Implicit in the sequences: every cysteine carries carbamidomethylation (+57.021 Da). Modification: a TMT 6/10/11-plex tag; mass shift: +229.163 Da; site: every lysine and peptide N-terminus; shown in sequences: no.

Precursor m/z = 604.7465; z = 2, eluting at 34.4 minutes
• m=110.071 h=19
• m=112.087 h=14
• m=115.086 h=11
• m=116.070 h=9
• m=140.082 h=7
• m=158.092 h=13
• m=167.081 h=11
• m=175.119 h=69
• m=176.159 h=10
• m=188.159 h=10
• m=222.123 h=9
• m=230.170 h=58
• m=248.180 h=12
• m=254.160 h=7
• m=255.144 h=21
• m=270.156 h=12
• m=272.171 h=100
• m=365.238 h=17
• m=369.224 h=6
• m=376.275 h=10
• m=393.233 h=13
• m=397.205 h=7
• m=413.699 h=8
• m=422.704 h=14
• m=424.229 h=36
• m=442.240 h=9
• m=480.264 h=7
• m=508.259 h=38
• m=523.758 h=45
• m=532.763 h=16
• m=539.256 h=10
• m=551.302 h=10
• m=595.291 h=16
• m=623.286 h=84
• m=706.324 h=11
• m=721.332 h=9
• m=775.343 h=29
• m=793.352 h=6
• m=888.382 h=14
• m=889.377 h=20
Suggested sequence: YDDM[+15.9949]S[+79.9663]PR (almost certain)
Molecular formula: C44[13C]4H75N11[15N]O20PS | Calculated monoisotopic mass: 1207.4783 Da | Precursor mass error: +0.1 ppm | Share of listed intensity explained: 56% | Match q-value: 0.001 | Neutral mass: 1207.478 Da | Peptide ends: one end was not made by the enzyme | Residues whose order the peaks leave open: M4-S5
Peak assignments: 112.09 imm(R-NH3), 158.09 y1-NH3, 175.12 y1, 230.17 tag ion, 254.16 y2-H2O, 255.14 y2-NH3, 272.17 y2, 365.24 a1, 393.23 b1, 480.26 a2, 508.26 b2, 595.29 a3, 623.29 b3, 706.32 b4-CH4SO

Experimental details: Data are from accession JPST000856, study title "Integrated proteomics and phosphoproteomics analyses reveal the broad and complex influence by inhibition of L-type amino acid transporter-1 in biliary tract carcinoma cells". The specimen is from Homo sapiens. Recorded for this sample: strain: KKU-100; material: biliary tract cancer cells; extract: IMAC phosphopeptide enrichment. Digested with trypsin. Which instrument? Q Exactive.